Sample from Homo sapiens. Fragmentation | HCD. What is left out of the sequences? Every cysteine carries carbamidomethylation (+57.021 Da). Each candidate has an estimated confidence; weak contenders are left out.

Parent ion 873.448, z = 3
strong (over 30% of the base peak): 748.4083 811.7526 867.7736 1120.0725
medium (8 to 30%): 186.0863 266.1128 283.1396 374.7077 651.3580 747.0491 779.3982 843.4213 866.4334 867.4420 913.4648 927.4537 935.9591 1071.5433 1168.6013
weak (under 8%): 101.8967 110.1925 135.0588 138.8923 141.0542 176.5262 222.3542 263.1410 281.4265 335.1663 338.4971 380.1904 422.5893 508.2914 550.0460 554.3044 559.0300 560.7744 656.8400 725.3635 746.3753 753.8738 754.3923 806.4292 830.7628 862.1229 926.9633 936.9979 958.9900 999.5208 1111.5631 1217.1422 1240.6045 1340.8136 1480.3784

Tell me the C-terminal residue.
Arginine (R)

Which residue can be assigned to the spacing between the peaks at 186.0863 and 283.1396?
Measured gap 97.0533 versus residue mass 97.0528: a match to proline (P).

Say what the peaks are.
186.0863 is b2, 266.1128 is b3-NH3, 283.1396 is b3, 374.7077 is y7^2, 380.1904 is b4, 554.3044 is y5, 651.3580 is y6, 725.3635 is y14^2, 746.3753 is b15^2, 748.4083 is y7, 753.8738 is y15^2, 779.3982 is y23^3, 811.7526 is y24^3, 830.7628 is y25^3, 866.4334 is y17^2, 867.4420 is b18^2, 867.7736 is precursor-NH3^3, 926.9633 is b19-H2O^2, 927.4537 is b19-NH3^2, 935.9591 is b19^2, 958.9900 is y19^2, 999.5208 is y10, 1071.5433 is y21^2, 1111.5631 is y22-NH3^2, 1120.0725 is y22^2, 1168.6013 is y23^2, 1217.1422 is y24^2

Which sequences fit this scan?
QGPPPPQGKPQGPPQQGGHPPPPQGR - 0.99